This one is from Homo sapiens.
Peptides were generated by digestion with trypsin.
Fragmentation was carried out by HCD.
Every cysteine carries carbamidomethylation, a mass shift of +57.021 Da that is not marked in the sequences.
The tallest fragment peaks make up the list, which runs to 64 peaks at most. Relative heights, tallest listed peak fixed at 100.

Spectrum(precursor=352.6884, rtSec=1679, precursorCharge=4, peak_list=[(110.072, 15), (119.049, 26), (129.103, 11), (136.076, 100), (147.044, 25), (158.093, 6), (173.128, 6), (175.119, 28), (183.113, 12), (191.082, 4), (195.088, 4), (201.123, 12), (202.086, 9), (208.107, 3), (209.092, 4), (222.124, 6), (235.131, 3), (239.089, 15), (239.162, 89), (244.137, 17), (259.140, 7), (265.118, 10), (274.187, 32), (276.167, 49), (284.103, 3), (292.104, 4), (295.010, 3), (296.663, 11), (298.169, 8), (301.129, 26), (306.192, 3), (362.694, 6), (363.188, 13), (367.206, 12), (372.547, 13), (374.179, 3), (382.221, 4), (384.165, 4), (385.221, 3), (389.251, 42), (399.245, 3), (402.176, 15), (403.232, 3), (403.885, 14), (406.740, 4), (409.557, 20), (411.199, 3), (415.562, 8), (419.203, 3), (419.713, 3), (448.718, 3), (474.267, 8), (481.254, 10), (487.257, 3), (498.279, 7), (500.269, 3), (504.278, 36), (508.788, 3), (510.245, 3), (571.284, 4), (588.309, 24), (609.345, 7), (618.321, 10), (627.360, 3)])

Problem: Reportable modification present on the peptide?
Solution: None.

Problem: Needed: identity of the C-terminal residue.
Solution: R, arginine.

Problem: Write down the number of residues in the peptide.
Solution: Residue count: 11.

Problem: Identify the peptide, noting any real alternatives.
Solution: YEVRNKNDLTR (confidence 0.99)

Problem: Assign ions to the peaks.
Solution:
136.076	imm. Y
276.167	y2
389.251	y3
504.278	y4
175.119	y1
372.547	y9+++
367.206	internal EVR-H2O
618.321	y5
265.118	a2
415.562	y10+++
259.140	y2-NH3
158.093	y1-NH3
508.788	y8++
385.221	internal EVR
487.257	y4-NH3
500.269	y8-NH3++
399.245	internal RNK
510.245	b8++

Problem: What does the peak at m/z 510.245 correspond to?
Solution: That peak, m/z 510.245, is b8++: the first 8 residues (YEVRNKND), charge 2+.